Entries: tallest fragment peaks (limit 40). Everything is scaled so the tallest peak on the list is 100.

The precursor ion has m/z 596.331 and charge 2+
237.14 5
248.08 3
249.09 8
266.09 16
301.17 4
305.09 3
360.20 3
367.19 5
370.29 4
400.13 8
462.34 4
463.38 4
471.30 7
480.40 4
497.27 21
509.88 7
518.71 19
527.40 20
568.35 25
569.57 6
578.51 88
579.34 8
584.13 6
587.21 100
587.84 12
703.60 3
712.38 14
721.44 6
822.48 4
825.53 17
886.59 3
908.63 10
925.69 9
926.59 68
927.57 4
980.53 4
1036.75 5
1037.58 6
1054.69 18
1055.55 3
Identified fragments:
ion	m/z
y4	370.29
y5 +T	471.30
y8 +LGA	712.38
y9 +L	825.53
y10 +T	926.59
y11 +Q	1054.69
b2 +HQ	266.09
b3 +T	367.19
b4 +L	480.40
b7 +LGA	721.44
b8 +T	822.48
b10 +GT	980.53
y10-H2O	908.63
y11-H2O	1036.75
b2-H2O	248.08
b2-NH3	249.09
b4-H2O	462.34
parent-H2O^2	587.21
y10+i	927.57
y11+i	1055.55
Best match: HQTLLGATGTGK(+8.01) [99%]
Matched intensity: 54%; Bonds covered: 7 of 11; Protein match: UvrABC system protein B (uvrB, P67424); Residues: 38-49; Protein's organism: Staphylococcus aureus

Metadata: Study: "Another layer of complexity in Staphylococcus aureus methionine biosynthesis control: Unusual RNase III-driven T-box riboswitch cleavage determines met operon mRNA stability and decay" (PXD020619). This one is from Staphylococcus aureus subsp. aureus str. Newman. Experimental condition: strain: Newman; material: cells; medium: chemically defined medium without methionine; treatment: methionine addition after methionine deprivation; dose: 10 mM methionine. Proteins were cut into peptides with trypsin. Low-resolution MS/MS; allow 0.5 m/z on fragment masses.